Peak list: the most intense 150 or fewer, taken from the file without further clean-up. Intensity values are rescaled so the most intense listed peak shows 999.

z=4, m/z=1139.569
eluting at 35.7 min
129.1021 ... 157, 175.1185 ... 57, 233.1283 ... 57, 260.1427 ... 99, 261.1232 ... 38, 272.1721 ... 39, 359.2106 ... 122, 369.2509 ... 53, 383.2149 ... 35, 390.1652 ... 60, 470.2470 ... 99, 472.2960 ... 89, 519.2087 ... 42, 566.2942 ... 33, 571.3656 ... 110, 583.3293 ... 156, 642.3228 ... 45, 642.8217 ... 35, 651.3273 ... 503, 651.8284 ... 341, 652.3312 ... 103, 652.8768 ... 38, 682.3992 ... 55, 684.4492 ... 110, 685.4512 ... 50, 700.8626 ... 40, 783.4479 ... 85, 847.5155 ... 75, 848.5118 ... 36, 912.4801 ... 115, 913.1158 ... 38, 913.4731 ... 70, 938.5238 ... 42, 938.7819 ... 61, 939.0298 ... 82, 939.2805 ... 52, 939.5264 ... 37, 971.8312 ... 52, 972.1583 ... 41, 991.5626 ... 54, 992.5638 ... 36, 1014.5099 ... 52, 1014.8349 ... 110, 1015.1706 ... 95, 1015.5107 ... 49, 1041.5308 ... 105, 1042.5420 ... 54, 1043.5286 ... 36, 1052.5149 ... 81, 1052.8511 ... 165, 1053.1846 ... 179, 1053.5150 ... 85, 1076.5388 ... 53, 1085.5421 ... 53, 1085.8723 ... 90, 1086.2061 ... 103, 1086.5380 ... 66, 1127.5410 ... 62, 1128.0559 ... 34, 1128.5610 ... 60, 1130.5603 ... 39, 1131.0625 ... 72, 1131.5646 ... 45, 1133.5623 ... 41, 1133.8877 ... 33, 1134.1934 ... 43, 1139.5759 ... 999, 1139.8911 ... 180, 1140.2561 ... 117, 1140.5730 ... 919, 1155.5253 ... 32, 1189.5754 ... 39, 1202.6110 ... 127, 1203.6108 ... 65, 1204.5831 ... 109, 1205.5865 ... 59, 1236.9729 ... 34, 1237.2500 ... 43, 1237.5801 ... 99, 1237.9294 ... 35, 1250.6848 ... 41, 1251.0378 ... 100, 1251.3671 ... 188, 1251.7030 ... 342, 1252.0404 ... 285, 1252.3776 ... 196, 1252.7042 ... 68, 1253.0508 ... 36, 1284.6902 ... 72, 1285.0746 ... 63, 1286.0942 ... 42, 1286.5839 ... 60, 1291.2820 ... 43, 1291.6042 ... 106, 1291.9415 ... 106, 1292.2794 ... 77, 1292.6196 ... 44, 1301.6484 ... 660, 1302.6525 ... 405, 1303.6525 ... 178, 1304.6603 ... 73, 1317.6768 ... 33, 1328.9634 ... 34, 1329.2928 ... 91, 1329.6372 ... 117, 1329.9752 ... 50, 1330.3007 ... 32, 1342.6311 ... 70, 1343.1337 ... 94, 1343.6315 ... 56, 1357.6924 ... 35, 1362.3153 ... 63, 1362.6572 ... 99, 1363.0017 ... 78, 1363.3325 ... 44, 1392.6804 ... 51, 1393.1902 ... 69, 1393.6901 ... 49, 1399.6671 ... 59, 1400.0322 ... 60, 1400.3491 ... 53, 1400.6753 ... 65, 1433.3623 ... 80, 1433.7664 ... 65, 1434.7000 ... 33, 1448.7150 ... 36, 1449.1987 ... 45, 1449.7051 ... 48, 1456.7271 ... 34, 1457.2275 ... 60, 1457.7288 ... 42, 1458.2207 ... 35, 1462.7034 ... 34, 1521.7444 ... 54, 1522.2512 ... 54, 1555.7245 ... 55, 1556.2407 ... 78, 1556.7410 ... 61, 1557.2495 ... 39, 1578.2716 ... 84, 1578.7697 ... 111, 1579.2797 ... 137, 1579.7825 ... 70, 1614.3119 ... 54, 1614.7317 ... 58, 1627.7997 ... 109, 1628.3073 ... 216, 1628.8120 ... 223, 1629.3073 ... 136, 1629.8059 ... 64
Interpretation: MKVIVIYGSPNDKPFMEPAREYFAQENVPYEETVLSAHR 0.99
Mods: none | Share of listed intensity explained: 48% | Bond coverage: 23 of 38 | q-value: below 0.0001 | From protein: N5-carboxyaminoimidazole ribonucleotide mutase (purE, B2ULR5)
Fragment matches: 175.1185 is y1, 233.1283 is internal-PY-CO, 260.1427 is b2, 261.1232 is internal-PY, 359.2106 is b3, 383.2149 is y3, 390.1652 is internal-PYE, 470.2470 is y4, 472.2960 is b4, 519.2087 is internal-PYEE, 571.3656 is b5, 583.3293 is y5, 642.3228 is y11-H2O++, 642.8217 is y11-H2O++ iso1, 651.3273 is y11++, 651.8284 is y11++ iso1, 652.3312 is y11++ iso2, 682.3992 is y6, 684.4492 is b6, 685.4512 is b6 iso1, 700.8626 is y12++, 783.4479 is y7, 847.5155 is b7, 848.5118 is b7 iso1, 912.4801 is y8, 991.5626 is b9, 992.5638 is b9 iso1, 1014.5099 is b26+++, 1041.5308 is y9, 1042.5420 is y9 iso1, 1052.5149 is b27+++, 1052.8511 is b27+++ iso1, 1053.1846 is b27+++ iso2, 1053.5150 is b27+++ iso3, 1085.5421 is b28+++, 1085.8723 is b28+++ iso1, 1086.2061 is b28+++ iso2, 1086.5380 is b28+++ iso3, 1204.5831 is y10, 1205.5865 is y10 iso1, 1291.2820 is y33+++, 1301.6484 is y11, 1302.6525 is y11 iso1, 1303.6525 is y11 iso2, 1304.6603 is y11 iso3, 1317.6768 is b12, 1328.9634 is y34+++, 1329.2928 is y34+++ iso1, 1329.6372 is y34+++ iso2, 1329.9752 is y34+++ iso3, 1392.6804 is b24++, 1393.1902 is b24++ iso1, 1393.6901 is b24++ iso2, 1399.6671 is y36+++, 1456.7271 is b25++, 1457.2275 is b25++ iso1, 1457.7288 is b25++ iso2, 1458.2207 is b25++ iso3, 1555.7245 is y26++, 1578.2716 is b27++, 1578.7697 is b27++ iso1, 1579.2797 is b27++ iso2, 1579.7825 is b27++ iso3, 1627.7997 is b28++, 1628.3073 is b28++ iso1, 1628.8120 is b28++ iso2, 1629.3073 is b28++ iso3

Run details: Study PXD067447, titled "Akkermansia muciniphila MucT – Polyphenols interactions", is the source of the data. Taxon: Akkermansia muciniphila ATCC BAA-835. The sample: strain: MucT (ATCC BAA-835); material: cells; medium: basal medium; treatment: vehicle control; time: 21 h. The enzyme used for digestion was trypsin. MS/MS on Orbitrap Exploris 480, fragmentation by HCD.